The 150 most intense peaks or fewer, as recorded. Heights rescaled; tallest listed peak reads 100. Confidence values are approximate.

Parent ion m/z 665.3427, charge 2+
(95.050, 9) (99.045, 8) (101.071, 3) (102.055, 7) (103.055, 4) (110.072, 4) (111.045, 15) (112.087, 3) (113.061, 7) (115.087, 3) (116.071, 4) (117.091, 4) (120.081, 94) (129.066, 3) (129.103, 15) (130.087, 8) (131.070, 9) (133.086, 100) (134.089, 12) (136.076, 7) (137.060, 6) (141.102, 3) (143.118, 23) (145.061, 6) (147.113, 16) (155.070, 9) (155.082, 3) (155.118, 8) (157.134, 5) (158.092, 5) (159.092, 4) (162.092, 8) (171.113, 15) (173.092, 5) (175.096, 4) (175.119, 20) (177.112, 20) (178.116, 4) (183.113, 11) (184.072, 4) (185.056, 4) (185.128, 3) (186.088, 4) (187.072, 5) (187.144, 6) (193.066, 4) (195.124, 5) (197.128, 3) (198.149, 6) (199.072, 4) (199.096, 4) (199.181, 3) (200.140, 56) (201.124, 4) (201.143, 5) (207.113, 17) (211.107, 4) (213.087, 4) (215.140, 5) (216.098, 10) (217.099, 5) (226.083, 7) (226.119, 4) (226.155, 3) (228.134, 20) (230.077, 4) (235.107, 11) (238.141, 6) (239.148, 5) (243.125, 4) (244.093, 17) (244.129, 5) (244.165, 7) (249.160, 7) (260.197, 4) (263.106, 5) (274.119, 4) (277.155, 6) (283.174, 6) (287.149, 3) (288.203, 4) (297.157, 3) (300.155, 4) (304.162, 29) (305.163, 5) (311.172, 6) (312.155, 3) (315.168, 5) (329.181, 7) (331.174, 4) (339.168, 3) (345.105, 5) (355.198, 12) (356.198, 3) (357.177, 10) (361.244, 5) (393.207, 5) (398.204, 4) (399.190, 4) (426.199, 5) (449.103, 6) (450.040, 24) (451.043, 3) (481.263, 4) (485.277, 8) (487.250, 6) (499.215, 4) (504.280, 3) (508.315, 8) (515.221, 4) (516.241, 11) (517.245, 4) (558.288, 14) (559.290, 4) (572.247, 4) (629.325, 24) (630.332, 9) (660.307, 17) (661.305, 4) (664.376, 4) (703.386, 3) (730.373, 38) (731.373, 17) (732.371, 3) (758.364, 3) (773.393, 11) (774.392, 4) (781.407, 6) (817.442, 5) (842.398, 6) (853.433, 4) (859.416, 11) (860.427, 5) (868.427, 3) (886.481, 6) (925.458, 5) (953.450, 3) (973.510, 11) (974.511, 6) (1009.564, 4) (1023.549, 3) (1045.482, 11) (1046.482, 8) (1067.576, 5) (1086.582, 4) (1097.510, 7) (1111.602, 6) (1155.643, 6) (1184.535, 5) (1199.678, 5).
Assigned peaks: y1 = 175.119, y6 = 660.307, y7 = 773.393, y8 = 886.481, y9 = 973.510, y10 = 1086.582, b2 = 244.093, b3 = 357.177, y1-NH3 = 158.092, y4-NH3 = 515.221, b2-H2O = 226.083, b3-H2O = 339.168, b4-H2O = 426.199, b8-NH3 = 781.407, a2 = 216.098, a3 = 329.181, imm. E = 102.055, imm. R-NH3 = 112.087, y6 isotope = 661.305, y7 isotope = 774.392, y9 isotope = 974.511
Peptide: NELSLIGANENR
How sure: 90%
Also possible: -
PTMs: none | Calculated mass: 1328.6684 Da | Precursor error: +1.8 ppm | Explained intensity: 13% | Cleavages seen: 6 of 11 | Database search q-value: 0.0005 | Taxon: Mycolicibacterium smegmatis | Observed mass: 1328.671 Da | Order taken from the database: N1-E2, G7-N11
Apparently also in the isolation window: LGLGETELPDER, 2+, precursor 664.84. Ions: b2 = 171.113, y2 = 304.162, y4 = 516.241, y5 = 629.325, y6 = 758.364, y7 = 859.416, y9 = 1045.482

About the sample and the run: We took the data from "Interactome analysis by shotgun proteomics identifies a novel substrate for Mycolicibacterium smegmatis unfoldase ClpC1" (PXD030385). The sample was sourced from Mycolicibacterium smegmatis MC2 155. Sample details: strain: MC2155; treatment: anti-FLAG co-immunoprecipitation. Enzyme used for proteolysis: trypsin. Instrument = Q Exactive.